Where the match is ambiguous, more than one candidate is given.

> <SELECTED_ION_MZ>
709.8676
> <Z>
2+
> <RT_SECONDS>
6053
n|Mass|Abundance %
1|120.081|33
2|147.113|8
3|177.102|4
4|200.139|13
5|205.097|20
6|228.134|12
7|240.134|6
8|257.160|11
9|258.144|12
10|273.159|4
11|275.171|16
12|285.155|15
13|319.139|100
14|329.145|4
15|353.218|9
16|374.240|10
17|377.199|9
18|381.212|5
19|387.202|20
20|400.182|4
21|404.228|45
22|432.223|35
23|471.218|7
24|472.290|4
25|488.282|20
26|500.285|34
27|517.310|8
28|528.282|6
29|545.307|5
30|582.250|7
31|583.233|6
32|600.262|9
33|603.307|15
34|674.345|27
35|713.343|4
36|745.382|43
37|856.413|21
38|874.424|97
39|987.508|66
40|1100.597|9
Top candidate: FGNLIEAADNVQK
Probability: 99%
Could also be: none in contention
Modifications: none; Calculated monoisotopic mass: 1417.7201 Da; Precursor mass error: +0.4 ppm; Matched intensity: 84%; Backbone bonds with an ion: 11 of 12; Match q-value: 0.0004; Measured neutral mass: 1417.721 Da
Labelled peaks:
* 120.081 = F immonium
* 147.113 = y1
* 177.102 = a2
* 200.139 = NL-CO internal
* 205.097 = b2
* 228.134 = NL internal
* 257.160 = y2-H2O
* 258.144 = y2-NH3
* 275.171 = y2
* 285.155 = GNL internal
* 319.139 = b3
* 329.145 = DNV internal
* 374.240 = y3
* 400.182 = ADNV internal
* 404.228 = a4
* 432.223 = b4
* 488.282 = y4
* 517.310 = a5
* 528.282 = b5-NH3
* 545.307 = b5
* 603.307 = y5
* 674.345 = b6
* 745.382 = b7
* 856.413 = y8-H2O
* 874.424 = y8
* 987.508 = y9
* 1100.597 = y10

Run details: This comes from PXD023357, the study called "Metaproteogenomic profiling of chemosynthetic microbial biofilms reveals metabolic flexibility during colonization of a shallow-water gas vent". Experimental condition: organism: microbial mat metagenome (Epsilon- and Gammaproteobacteria); material: filamentous microbial biofilm; setting: shallow-water marine gas vent, about 3 m depth; extract: total protein, Laemmli buffer and urea, in-gel trypsin digest; method: label-free nanoLC-MS/MS, C18, Q Exactive HF, data-dependent acquisition. Proteins were cut into peptides with trypsin.